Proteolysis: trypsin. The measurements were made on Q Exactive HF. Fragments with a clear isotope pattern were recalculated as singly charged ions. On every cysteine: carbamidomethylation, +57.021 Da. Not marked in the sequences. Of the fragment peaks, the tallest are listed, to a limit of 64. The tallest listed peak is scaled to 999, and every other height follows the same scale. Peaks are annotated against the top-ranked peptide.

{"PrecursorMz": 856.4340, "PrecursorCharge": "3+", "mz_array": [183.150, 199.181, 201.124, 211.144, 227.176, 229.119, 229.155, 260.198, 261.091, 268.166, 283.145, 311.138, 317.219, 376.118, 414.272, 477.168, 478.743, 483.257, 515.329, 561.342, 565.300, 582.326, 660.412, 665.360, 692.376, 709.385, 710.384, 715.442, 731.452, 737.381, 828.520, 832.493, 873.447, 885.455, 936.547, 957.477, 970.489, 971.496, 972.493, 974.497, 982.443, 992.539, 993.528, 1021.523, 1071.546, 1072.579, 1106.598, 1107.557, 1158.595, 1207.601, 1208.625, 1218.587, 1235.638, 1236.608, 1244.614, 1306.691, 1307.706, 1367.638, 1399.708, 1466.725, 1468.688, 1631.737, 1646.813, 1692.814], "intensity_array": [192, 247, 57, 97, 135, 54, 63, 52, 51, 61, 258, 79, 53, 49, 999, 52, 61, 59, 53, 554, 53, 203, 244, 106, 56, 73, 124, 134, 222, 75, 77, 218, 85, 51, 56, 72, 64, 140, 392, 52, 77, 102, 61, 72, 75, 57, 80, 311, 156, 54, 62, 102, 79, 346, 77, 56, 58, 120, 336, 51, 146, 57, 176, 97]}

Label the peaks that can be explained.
{"260.198": "y2", "317.219": "y3", "414.272": "y4", "561.342": "y5", "660.412": "y6", "731.452": "y7", "832.493": "y8", "992.539": "y9", "1107.557": "y10", "1236.608": "y11", "1367.638": "y12", "1468.688": "y13", "1631.737": "y14", "227.176": "b2", "936.547": "b9", "1218.587": "y11-H2O", "199.181": "a2", "183.150": "internal-LP-CO", "201.124": "internal-IS", "211.144": "internal-LP", "261.091": "internal-ME", "268.166": "internal-PGL", "376.118": "internal-MED", "477.168": "internal-TMED", "483.257": "internal-PISAN", "582.326": "internal-PISANV"}

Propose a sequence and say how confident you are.
  ILPISANVQYTMEDCTAVFPGLK | very high, 99%

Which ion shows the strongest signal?
The peak at m/z 414.272 is the ion y4, which here means the last 4 residues (PGLK), charge 1+.

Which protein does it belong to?
Apolipoprotein B-100 (apobb.2, A0A8M1RMK1), residues 896 to 918.